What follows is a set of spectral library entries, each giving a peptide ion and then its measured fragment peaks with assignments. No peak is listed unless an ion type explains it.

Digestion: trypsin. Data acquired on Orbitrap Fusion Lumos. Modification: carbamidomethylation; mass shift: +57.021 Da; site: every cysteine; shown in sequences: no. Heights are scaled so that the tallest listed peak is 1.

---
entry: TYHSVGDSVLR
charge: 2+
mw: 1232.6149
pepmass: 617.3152
ms2:
  110.071: 0.389  # H immonium
  136.075: 0.022  # Y immonium
  158.092: 0.012  # y1-NH3
  175.119: 0.093  # y1
  197.103: 0.016  # HS-CO internal
  207.087: 0.019  # HS-H2O internal
  225.098: 0.130  # HS internal
  237.123: 0.209  # a2
  265.118: 0.017  # b2
  271.175: 0.023  # y2-NH3
  273.135: 0.011  # YH-CO internal
  288.203: 0.014  # y2
  301.129: 0.059  # YH internal
  306.155: 0.012  # HSV-H2O internal
  324.167: 0.017  # HSV internal
  384.166: 0.076  # b3-H2O
  402.176: 0.260  # b3
  471.199: 0.042  # b4-H2O
  474.302: 0.244  # y4
  489.208: 0.064  # b4
  570.266: 0.041  # b5-H2O
  588.280: 0.012  # b5
  589.333: 0.023  # y5
  646.350: 0.292  # y6
  745.419: 0.347  # y7
  760.323: 0.012  # b7
  814.439: 0.058  # y8-H2O
  832.450: 0.994  # y8
  951.498: 0.439  # y9-H2O
  952.484: 0.015  # y9-NH3
  969.509: 1.000  # y9
  1114.558: 0.034  # y10-H2O
  1132.575: 0.060  # y10
  1233.612: 0.214  # precursor
Assignment confidence: 99%

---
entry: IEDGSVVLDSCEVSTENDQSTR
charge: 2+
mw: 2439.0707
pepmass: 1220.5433
ms2:
  175.119: 0.138  # y1
  213.159: 0.058  # VL internal
  215.139: 0.070  # a2
  242.077: 0.115  # DGS-H2O internal
  243.133: 0.140  # b2
  260.087: 0.117  # DGS internal
  276.166: 0.062  # y2
  302.098: 0.050  # EDG internal
  343.196: 0.077  # GSVV internal
  358.163: 0.095  # b3
  359.155: 0.190  # DGSV internal
  363.197: 0.128  # y3
  389.129: 0.069  # EDGS internal
  474.228: 0.104  # y4-NH3
  484.201: 0.135  # b5-H2O
  491.256: 0.685  # y4
  502.212: 0.096  # b5
  573.289: 0.108  # a6
  583.271: 0.224  # b6-H2O
  601.282: 0.141  # b6
  606.281: 0.085  # y5
  682.338: 0.095  # b7-H2O
  700.353: 0.115  # b7
  704.291: 0.050  # y12-H2O 2+
  720.326: 0.314  # y6
  849.367: 0.203  # y7
  950.416: 0.281  # y8
  1020.423: 0.059  # y9-NH3
  1037.447: 1.000  # y9
  1136.516: 0.374  # y10
  1265.557: 0.267  # y11
  1425.582: 0.266  # y12
  1512.621: 0.593  # y13
  1610.624: 0.081  # y14-NH3
  1627.649: 0.527  # y14
  1722.707: 0.084  # y15-H2O
  1740.732: 0.450  # y15
  1839.811: 0.097  # y16
Assignment confidence: 99%

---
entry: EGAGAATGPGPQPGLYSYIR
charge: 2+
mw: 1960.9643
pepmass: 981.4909
ms2:
  101.070: 0.035  # Q immonium
  155.081: 0.073  # GP internal
  175.119: 0.093  # y1
  212.102: 0.043  # GPG internal
  226.118: 0.088  # PQ internal
  240.097: 0.033  # b3-H2O
  257.124: 0.062  # GAGA internal
  283.140: 0.056  # GPQ internal
  297.119: 0.175  # b4-H2O
  358.170: 0.061  # a5
  368.156: 0.213  # b5-H2O
  380.194: 0.091  # PGPQ internal
  386.167: 0.035  # b5
  439.193: 0.062  # b6-H2O
  451.265: 0.051  # y3
  538.298: 0.067  # y4
  540.234: 0.055  # b7-H2O
  701.361: 0.103  # y5
  751.334: 0.033  # b10-H2O
  871.465: 0.074  # y7
  951.493: 0.046  # y8-NH3
  968.517: 1.000  # y8
  1079.542: 0.031  # y9-NH3
  1096.571: 0.049  # y9
  1193.630: 0.365  # y10
  1250.648: 0.169  # y11
  1330.681: 0.036  # y12-NH3
  1347.703: 0.934  # y12
  1386.710: 0.060  # y13-H2O
  1404.722: 0.726  # y13
  1505.776: 0.237  # y14
  1576.808: 0.077  # y15
Assignment confidence: 99%

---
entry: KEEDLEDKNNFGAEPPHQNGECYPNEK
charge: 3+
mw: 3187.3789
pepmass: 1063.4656
ms2:
  110.071: 0.113  # H immonium
  129.102: 0.352  # y1-H2O
  130.086: 0.055  # y1-NH3
  136.075: 0.086  # Y immonium
  147.112: 0.123  # y1
  212.102: 0.161  # PN internal
  229.093: 0.049  # NN internal
  235.119: 0.105  # PH internal
  240.133: 0.118  # b2-H2O
  244.093: 0.050  # NE internal
  258.145: 0.195  # b2
  276.154: 0.098  # y2
  341.144: 0.284  # PNE internal
  373.171: 0.071  # y3-NH3
  387.189: 0.120  # b3
  390.196: 0.081  # y3
  469.245: 0.064  # y4-H2O
  470.226: 0.182  # y4-NH3
  487.250: 1.000  # y4
  502.218: 0.237  # b4
  615.296: 0.066  # b5
  650.312: 0.141  # y5
  744.337: 0.122  # b6
  785.343: 0.338  # y13 2+
  810.342: 0.069  # y6
  842.344: 0.054  # b7-NH3
  859.365: 0.336  # b7
  987.450: 0.148  # b8
  996.409: 0.103  # y8
  1110.448: 0.112  # y9
  1238.500: 0.068  # y10
  1375.565: 0.169  # y11
  1472.627: 0.064  # y12
  1551.661: 0.122  # y13-H2O
  1569.663: 0.096  # y13
  1570.677: 0.136  # y13 13C
Assignment confidence: 99%

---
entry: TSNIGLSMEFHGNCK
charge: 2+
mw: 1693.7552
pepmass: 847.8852
ms2:
  110.071: 0.070  # H immonium
  161.092: 0.070  # a2
  171.076: 0.048  # b2-H2O
  171.112: 0.030  # IG internal
  189.086: 0.130  # b2
  200.139: 0.219  # NI-CO internal
  202.082: 0.078  # SN internal
  228.134: 0.092  # NI internal
  275.135: 0.045  # a3
  285.119: 0.119  # b3-H2O
  285.155: 0.045  # NIG internal
  303.129: 0.346  # b3
  307.141: 0.103  # y2
  309.130: 0.039  # HGN internal
  388.218: 0.113  # a4
  414.174: 0.031  # EFH internal
  416.214: 0.052  # b4
  421.186: 0.066  # y3
  455.224: 0.044  # b5-H2O
  473.233: 0.054  # b5
  478.206: 0.353  # y4
  569.292: 0.031  # b6-NH3
  598.238: 0.056  # y5-NH3
  615.265: 0.419  # y5
  696.826: 0.036  # y12 2+
  762.334: 0.313  # y6
  873.364: 0.046  # y7-H2O
  874.352: 0.030  # y7-NH3
  891.374: 0.185  # y7
  916.404: 0.028  # b9-NH3
  1004.395: 0.041  # y8-H2O
  1022.416: 0.228  # y8
  1091.431: 0.105  # y9-H2O
  1109.446: 0.672  # y9
  1222.530: 0.203  # y10
  1261.546: 0.065  # y11-H2O
  1262.532: 0.099  # y11-NH3
  1279.552: 1.000  # y11
  1392.627: 0.066  # y12
Assignment confidence: 99%

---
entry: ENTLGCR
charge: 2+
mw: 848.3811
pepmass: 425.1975
ms2:
  102.055: 0.061  # a1
  158.092: 0.042  # y1-NH3
  175.119: 0.198  # y1
  216.098: 0.050  # a2
  218.059: 0.042  # GC internal
  226.082: 0.137  # b2-H2O
  227.065: 0.018  # b2-NH3
  244.093: 0.055  # b2
  318.122: 0.034  # y2-NH3
  327.129: 0.120  # b3-H2O
  335.149: 0.064  # y2
  375.143: 0.064  # y3-NH3
  392.170: 1.000  # y3
  488.227: 0.020  # y4-NH3
  505.254: 0.326  # y4
  588.294: 0.024  # y5-H2O
  606.301: 0.280  # y5
  702.329: 0.030  # y6-H2O
  720.341: 0.040  # y6
Assignment confidence: 99%